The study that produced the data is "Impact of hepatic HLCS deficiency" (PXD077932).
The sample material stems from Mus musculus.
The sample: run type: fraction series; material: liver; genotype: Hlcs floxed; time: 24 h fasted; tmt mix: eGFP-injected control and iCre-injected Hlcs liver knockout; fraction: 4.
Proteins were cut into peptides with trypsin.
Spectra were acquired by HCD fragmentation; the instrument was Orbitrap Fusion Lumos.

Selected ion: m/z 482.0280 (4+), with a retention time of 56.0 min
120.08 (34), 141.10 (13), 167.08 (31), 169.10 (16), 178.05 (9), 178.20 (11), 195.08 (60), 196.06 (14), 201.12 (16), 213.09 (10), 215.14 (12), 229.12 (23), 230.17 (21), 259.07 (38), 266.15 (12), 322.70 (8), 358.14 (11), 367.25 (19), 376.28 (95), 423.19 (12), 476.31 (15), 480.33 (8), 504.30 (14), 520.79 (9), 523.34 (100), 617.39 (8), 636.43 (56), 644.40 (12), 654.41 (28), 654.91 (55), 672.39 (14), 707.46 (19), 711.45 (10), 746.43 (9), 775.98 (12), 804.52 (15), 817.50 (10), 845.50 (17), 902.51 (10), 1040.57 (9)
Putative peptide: EM[+15.9949]VELPLRHPALFK[+229.1629]
How sure: good
Molecular formula: C86[13C]4H146N21[15N]O22S; Error: +1.1 ppm; Share of listed intensity explained: 62%; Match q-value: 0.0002; Protein match: Transitional endoplasmic reticulum ATPase (Vcp, Q01853); Position in protein: 218-231; Stretches of unproven order: E1-L5, P6-H9
Annotated peaks: [(376.28, "y1"), (523.34, "y2"), (636.43, "y3"), (707.46, "y4"), (804.52, "y5"), (654.41, "y9 2+"), (213.09, "b2-CH4SO"), (259.07, "b2-H2O"), (358.14, "b3-H2O"), (141.10, "int(PA-CO)"), (169.10, "int(PA)"), (201.12, "int(VE-CO)"), (229.12, "int(VE)"), (367.25, "int(PLR)"), (480.33, "int(LPLR)"), (504.30, "int(PLRH)"), (672.39, "int(PLRHPA)"), (120.08, "immonium F"), (230.17, "whole tag")]